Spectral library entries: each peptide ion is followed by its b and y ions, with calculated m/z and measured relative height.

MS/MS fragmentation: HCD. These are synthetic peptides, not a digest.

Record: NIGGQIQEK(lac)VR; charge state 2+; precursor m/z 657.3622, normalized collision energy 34
175.119 / 11 (y1+)
228.134 / 17 (b2+)
274.187 / 4 (y2+)
285.156 / 3 (b3+)
342.177 / 2 (b4+)
366.206 / 1 (y5++)
422.748 / 1 (y6++)
470.236 / 2 (b5+)
474.303 / 7 (y3+)
486.777 / 1 (y7++)
583.320 / 1 (b6+)
603.346 / 12 (y4+)
731.405 / 28 (y5+)
844.489 / 20 (y6+)
972.547 / 5 (y7+)
1029.569 / 17 (y8+)
1086.590 / 100 (y9+)

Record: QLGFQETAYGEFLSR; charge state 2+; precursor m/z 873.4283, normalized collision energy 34
175.119 / 60 (y1+)
242.150 / 41 (b2+)
262.151 / 21 (y2+)
299.171 / 20 (b3+)
375.235 / 14 (y3+)
446.240 / 12 (b4+)
522.303 / 38 (y4+)
651.346 / 8 (y5+)
708.367 / 77 (y6+)
871.431 / 62 (y7+)
942.468 / 71 (y8+)
1043.516 / 98 (y9+)
1172.558 / 100 (y10+)
1300.617 / 63 (y11+)
1447.685 / 22 (y12+)
1504.707 / 93 (y13+)
1617.791 / 7 (y14+)

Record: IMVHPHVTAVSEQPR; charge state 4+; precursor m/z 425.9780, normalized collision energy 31
136.589 / 10 (y2++)
175.119 / 54 (y1+)
245.132 / 30 (b2+)
272.172 / 100 (y2+)
308.656 / 3 (y5++)
329.513 / 1 (b9+++)
358.189 / 10 (b6++)
358.190 / 10 (y6++)
375.200 / 1 (y10+++)
391.546 / 1 (b11+++)
400.230 / 54 (y3+)
407.723 / 8 (b7++)
453.237 / 2 (y12+++)
458.247 / 42 (b8++)
481.259 / 10 (b4+)
486.260 / 2 (y13+++)
493.766 / 47 (b9++)
493.767 / 47 (y9++)
509.598 / 1 (b14+++)
529.273 / 55 (y4+)
543.300 / 12 (b10++)
578.312 / 17 (b5+)
586.816 / 5 (b11++)
610.823 / 1 (y11++)
616.305 / 49 (y5+)
651.337 / 5 (b12++)
679.352 / 1 (y12++)
715.366 / 23 (b13++)
715.371 / 23 (b6+)
715.373 / 23 (y6+)
786.410 / 3 (y7+)
814.439 / 5 (b7+)
887.458 / 2 (y8+)
915.487 / 3 (b8+)
986.524 / 12 (b9+)
986.527 / 12 (y9+)
1085.592 / 3 (b10+)

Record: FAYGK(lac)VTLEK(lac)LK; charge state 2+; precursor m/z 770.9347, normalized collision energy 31
147.113 / 62 (y1+)
219.113 / 59 (b2+)
260.197 / 35 (y2+)
382.176 / 7 (b3+)
460.313 / 20 (y3+)
551.840 / 7 (y8++)
589.356 / 42 (y4+)
639.314 / 30 (b5+)
641.340 / 11 (b10++)
661.882 / 11 (y10++)
697.401 / 8 (y11++)
702.440 / 36 (y5+)
738.382 / 8 (b6+)
803.487 / 100 (y6+)
839.430 / 20 (b7+)
902.556 / 73 (y7+)
1102.672 / 34 (y8+)
1159.693 / 45 (y9+)
1281.672 / 2 (b10+)
1322.757 / 21 (y10+)

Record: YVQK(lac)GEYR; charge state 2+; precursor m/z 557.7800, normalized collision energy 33
175.119 / 9 (y1+)
263.139 / 13 (b2+)
296.160 / 1 (b4++)
338.182 / 30 (y2+)
362.685 / 2 (y5++)
391.198 / 6 (b3+)
426.714 / 5 (y6++)
467.225 / 4 (y3+)
476.248 / 2 (y7++)
524.246 / 52 (y4+)
591.314 / 1 (b4+)
648.335 / 1 (b5+)
724.362 / 51 (y5+)
852.421 / 100 (y6+)
951.489 / 17 (y7+)

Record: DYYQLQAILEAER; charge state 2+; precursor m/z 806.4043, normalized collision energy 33
175.119 / 14 (y1+)
279.098 / 7 (b2+)
304.162 / 2 (y2+)
375.199 / 4 (y3+)
442.161 / 3 (b3+)
504.241 / 3 (y4+)
585.828 / 10 (y10++)
617.325 / 100 (y5+)
730.409 / 4 (y6+)
801.446 / 9 (y7+)
929.505 / 14 (y8+)
1042.589 / 10 (y9+)
1170.648 / 60 (y10+)

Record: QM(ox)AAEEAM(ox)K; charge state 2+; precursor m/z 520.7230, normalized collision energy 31
147.113 / 58 (y1+)
276.101 / 10 (b2+)
294.148 / 24 (y2+)
347.138 / 8 (b3+)
365.185 / 24 (y3+)
383.176 / 11 (y7++)
456.694 / 11 (y8++)
494.228 / 42 (y4+)
623.271 / 51 (y5+)
676.261 / 10 (b6+)
694.308 / 80 (y6+)
765.345 / 100 (y7+)
894.333 / 2 (b8+)
912.380 / 2 (y8+)

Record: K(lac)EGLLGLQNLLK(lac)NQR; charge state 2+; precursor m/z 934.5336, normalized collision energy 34
175.119 / 62 (y1+)
303.178 / 10 (y2+)
330.166 / 29 (b2+)
387.187 / 55 (b3+)
417.220 / 26 (y3+)
500.271 / 22 (b4+)
617.337 / 25 (y4+)
730.421 / 20 (y5+)
843.505 / 8 (y6+)
957.548 / 30 (y7+)
1085.606 / 43 (y8+)
1198.690 / 16 (y9+)
1255.712 / 100 (y10+)
1368.796 / 41 (y11+)
1481.880 / 5 (y12+)
1538.901 / 20 (y13+)

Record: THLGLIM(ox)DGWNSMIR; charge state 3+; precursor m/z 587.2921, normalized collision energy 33
175.119 / 73 (y1+)
239.114 / 60 (b2+)
288.203 / 30 (y2+)
352.198 / 34 (b3+)
391.715 / 5 (b7++)
409.219 / 23 (b4+)
419.243 / 12 (y3+)
506.276 / 42 (y4+)
522.303 / 92 (b5+)
620.318 / 100 (y5+)
635.388 / 70 (b6+)
806.398 / 31 (y6+)
863.419 / 28 (y7+)
897.450 / 5 (b8+)
954.471 / 14 (b9+)
978.446 / 46 (y8+)

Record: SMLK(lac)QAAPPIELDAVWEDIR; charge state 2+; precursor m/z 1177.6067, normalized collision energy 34
175.119 / 16 (y1+)
219.080 / 12 (b2+)
288.203 / 48 (y2+)
332.164 / 7 (b3+)
403.230 / 7 (y3+)
532.273 / 9 (y4+)
532.280 / 9 (b4+)
660.339 / 2 (b5+)
718.352 / 10 (y5+)
731.376 / 6 (b6+)
776.904 / 13 (y13++)
802.413 / 3 (b7+)
817.420 / 4 (y6+)
888.457 / 38 (y7+)
1003.484 / 6 (y8+)
1116.568 / 7 (y9+)
1245.611 / 8 (y10+)
1358.695 / 4 (y11+)
1455.748 / 11 (y12+)
1552.801 / 100 (y13+)
1623.838 / 18 (y14+)
1694.875 / 11 (y15+)

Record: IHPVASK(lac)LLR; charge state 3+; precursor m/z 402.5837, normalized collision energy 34
175.119 / 100 (y1+)
201.147 / 2 (y3++)
251.150 / 70 (b2+)
288.203 / 63 (y2+)
301.205 / 3 (y4++)
348.203 / 4 (b3+)
401.287 / 81 (y3+)
403.232 / 17 (b7++)
447.271 / 11 (b4+)
516.316 / 17 (b9++)
518.309 / 11 (b5+)
601.403 / 18 (y4+)
688.435 / 17 (y5+)
759.472 / 15 (y6+)
805.457 / 2 (b7+)
858.541 / 7 (y7+)

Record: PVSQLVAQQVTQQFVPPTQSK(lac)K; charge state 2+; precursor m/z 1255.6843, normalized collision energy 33
197.128 / 2 (b2+)
284.160 / 2 (b3+)
347.229 / 3 (y2+)
412.219 / 9 (b4+)
434.261 / 4 (y3+)
525.303 / 11 (b5+)
624.372 / 9 (b6+)
663.367 / 2 (y5+)
695.409 / 2 (b7+)
760.420 / 7 (y6+)
823.467 / 2 (b8+)
857.473 / 100 (y7+)
951.526 / 4 (b9+)
956.541 / 4 (y8+)
1231.668 / 2 (y10+)
1460.774 / 3 (y12+)

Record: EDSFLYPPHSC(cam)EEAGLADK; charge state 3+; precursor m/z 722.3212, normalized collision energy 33
147.113 / 84 (y1+)
245.077 / 52 (b2+)
332.109 / 3 (b3+)
503.282 / 10 (y5+)
755.325 / 100 (b6+)
916.893 / 9 (b16++)
949.430 / 4 (b8+)
952.412 / 11 (b17++)
992.435 / 15 (y9+)
1086.489 / 21 (b9+)